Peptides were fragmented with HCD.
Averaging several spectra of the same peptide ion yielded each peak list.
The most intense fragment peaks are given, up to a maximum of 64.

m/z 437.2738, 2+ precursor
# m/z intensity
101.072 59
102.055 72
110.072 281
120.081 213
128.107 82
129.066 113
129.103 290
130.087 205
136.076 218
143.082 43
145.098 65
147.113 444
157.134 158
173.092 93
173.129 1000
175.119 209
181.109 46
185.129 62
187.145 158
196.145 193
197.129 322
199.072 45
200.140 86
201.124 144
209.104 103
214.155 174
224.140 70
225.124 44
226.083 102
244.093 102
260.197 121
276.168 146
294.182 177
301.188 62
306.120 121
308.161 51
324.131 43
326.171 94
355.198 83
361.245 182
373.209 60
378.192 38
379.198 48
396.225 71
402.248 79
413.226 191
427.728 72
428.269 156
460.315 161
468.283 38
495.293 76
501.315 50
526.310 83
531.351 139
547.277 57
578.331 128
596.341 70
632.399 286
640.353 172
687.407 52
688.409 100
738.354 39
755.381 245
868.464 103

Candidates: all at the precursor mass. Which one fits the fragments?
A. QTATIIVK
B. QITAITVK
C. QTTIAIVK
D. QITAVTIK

It's D: QITAVTIK. Matched b and y ion counts: 1 for A, 4 for B, 1 for C and 6 for D.

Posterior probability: 0.99
Marked peaks:
- 101.072: a1+
- 129.103: y1-H2O+
- 130.087: y1-NH3+
- 147.113: y1+
- 214.155: a2+
- 224.140: b2-H2O+
- 225.124: b2-NH3+
- 260.197: y2+
- 326.171: b3-NH3+
- 361.245: y3+
- 373.209: int. TAVT
- 396.225: b4-H2O+
- 428.269: precursor-H2O++
- 460.315: y4+
- 495.293: b5-H2O+
- 531.351: y5+
- 596.341: b6-H2O+
- 632.399: y6+